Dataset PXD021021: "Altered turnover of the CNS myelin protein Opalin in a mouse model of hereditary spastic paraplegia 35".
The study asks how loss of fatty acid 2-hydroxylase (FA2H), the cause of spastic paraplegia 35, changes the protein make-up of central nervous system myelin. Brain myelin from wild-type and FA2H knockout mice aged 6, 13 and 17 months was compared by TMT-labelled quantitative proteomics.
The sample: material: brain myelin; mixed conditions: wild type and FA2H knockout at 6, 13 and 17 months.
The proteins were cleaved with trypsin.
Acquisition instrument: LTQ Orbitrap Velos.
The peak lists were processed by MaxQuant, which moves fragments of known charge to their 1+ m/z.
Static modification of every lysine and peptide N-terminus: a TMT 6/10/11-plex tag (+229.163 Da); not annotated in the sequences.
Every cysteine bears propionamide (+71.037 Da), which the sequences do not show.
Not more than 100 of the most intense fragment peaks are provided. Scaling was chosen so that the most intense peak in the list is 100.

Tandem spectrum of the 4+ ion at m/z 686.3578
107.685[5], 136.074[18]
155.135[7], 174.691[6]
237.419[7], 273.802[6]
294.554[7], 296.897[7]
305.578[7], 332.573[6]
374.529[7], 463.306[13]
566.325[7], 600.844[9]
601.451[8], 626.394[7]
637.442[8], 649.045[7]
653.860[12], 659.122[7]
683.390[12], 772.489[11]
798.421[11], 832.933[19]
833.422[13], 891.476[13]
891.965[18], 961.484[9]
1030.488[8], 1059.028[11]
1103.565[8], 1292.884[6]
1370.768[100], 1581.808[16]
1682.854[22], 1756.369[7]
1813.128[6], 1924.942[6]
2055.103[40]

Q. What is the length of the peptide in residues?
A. Peptide length = 17 residues.

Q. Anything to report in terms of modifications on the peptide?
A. None to report.

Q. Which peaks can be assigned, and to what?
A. b10 1682.854; b10-H2O²⁺ 832.933; Imm-Y 136.074; b9 1581.808; b11²⁺ 891.476; y2 463.306; b10-NH3²⁺ 833.422; y4 683.390; y5 798.421; b14²⁺ 1059.028; y6 961.484; b6²⁺ 566.325

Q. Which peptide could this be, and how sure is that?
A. KSCVPSCFETVYDGYSK
Chance of being right: 99%

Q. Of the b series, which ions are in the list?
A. b6, b9, b10, b11 and b14.

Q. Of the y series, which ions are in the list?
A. y2, y4, y5 and y6.

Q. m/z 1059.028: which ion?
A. Identity of m/z 1059.028: b14²⁺ - the first 14 residues (KSCVPSCFETVYDG), charge 2+.

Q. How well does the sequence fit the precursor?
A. The calculated m/z comes out at 686.3576, for an error of +0.3 ppm.